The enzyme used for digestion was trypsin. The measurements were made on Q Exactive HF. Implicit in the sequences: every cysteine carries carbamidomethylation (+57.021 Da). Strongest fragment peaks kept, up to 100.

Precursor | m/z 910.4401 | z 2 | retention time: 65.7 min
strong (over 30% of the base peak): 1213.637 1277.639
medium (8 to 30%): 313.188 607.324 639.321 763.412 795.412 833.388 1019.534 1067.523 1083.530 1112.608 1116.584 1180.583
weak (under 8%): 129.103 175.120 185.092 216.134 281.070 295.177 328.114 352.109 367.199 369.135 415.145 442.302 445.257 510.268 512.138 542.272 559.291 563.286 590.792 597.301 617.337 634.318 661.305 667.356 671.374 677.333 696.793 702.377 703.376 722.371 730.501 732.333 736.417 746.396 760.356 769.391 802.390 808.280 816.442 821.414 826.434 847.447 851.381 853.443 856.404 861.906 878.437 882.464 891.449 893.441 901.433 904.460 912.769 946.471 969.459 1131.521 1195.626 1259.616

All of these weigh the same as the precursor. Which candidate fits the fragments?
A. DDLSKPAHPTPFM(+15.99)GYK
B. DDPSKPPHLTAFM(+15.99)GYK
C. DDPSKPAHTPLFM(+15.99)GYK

B, which is DDPSKPPHLTAFM(+15.99)GYK. For the b and y ions, the match counts are 3 for A, 15 for B and 10 for C.

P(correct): 99%
Fragment matches: y1-H2O at 129.103, PSK-H2O internal at 295.177, PSK internal at 313.188, b3 at 328.114, y3 at 367.199, b4 at 415.145, PPHL internal at 445.257, y9-CH4SO²⁺ at 510.268, y9²⁺ at 542.272, y10²⁺ at 590.792, y5-CH4SO at 597.301, y11-CH4SO²⁺ at 607.324, PPHLTA internal at 617.337, y11²⁺ at 639.321, y5 at 661.305, PHLTAF internal at 667.356, y12-CH4SO²⁺ at 671.374, y12²⁺ at 703.376, y6 at 732.333, y14-CH4SO²⁺ at 763.412, y7-CH4SO at 769.391, y14²⁺ at 795.412, y7 at 833.388, b8-H2O at 856.404, precursor-CH4SO²⁺ at 878.437, precursor-H2O²⁺ at 901.433, y8 at 946.471, y9-CH4SO at 1019.534, y9 at 1083.530, y10-CH4SO at 1116.584, y10 at 1180.583, y11-CH4SO at 1213.637, y11-H2O at 1259.616, y11 at 1277.639